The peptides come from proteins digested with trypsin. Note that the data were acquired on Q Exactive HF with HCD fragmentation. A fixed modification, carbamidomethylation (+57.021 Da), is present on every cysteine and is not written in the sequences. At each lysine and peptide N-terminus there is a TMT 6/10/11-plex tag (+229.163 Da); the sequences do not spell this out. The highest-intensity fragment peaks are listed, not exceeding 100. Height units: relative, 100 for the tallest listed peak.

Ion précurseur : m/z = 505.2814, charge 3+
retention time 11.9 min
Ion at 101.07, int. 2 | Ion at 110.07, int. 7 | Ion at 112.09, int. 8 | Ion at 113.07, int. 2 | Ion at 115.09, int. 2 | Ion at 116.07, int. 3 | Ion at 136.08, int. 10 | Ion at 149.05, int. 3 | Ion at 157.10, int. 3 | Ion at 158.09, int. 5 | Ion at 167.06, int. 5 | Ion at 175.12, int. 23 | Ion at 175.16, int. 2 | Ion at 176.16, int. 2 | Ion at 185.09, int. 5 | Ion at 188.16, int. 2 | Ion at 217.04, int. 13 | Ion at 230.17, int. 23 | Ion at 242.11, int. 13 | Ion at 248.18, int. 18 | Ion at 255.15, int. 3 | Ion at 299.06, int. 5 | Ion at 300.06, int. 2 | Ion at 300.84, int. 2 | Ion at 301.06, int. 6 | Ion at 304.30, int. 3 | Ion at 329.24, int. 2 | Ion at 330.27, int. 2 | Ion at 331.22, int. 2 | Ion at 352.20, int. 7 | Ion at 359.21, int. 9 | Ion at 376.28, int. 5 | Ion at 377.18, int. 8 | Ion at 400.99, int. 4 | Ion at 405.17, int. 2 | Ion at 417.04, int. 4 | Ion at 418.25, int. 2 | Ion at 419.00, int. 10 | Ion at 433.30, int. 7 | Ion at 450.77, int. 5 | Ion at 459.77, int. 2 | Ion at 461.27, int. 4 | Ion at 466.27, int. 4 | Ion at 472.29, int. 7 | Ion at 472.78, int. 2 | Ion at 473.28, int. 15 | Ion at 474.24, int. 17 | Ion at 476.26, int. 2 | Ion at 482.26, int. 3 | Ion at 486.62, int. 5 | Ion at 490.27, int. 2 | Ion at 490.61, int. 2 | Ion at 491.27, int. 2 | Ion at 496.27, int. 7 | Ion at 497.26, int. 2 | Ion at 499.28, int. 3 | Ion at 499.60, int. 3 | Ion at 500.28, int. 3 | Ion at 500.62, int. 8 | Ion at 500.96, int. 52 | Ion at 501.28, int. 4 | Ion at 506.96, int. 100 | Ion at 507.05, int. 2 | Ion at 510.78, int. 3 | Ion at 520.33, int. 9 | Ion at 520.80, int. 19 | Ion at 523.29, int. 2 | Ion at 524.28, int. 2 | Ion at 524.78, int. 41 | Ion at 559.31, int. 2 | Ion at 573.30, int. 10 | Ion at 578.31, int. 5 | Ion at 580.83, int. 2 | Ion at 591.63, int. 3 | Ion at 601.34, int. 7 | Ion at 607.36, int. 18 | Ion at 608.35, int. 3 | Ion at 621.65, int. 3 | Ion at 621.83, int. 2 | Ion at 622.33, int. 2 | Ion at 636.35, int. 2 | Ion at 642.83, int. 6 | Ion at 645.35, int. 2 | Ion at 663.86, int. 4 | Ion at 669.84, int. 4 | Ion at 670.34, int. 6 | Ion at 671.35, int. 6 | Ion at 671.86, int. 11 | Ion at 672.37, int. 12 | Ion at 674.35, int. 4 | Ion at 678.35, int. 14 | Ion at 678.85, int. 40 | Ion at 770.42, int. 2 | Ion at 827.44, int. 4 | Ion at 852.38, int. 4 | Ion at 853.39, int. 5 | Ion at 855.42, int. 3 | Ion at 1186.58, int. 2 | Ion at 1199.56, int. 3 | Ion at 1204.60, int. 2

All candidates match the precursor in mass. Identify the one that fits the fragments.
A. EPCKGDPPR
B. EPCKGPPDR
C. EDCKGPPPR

Answer: C
Series b and y, matched ions: 5 for A, 3 for B and 11 for C.

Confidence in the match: 99%
Ion assignments:
  112.09 Imm-R-NH3
  158.09 y1-NH3
  175.12 y1
  230.17 tag ion
  255.15 y2-NH3
  331.22 a1
  352.20 y3-NH3
  359.21 b1
  466.27 y4
  474.24 b2
  496.27 b4++
  499.28 prec-H2O+++
  499.60 prec-NH3+++
  520.80 y7++
  523.29 y5
  524.78 b5++
  573.30 b6++
  578.31 y8++
  621.83 b7++
  672.37 int CKGP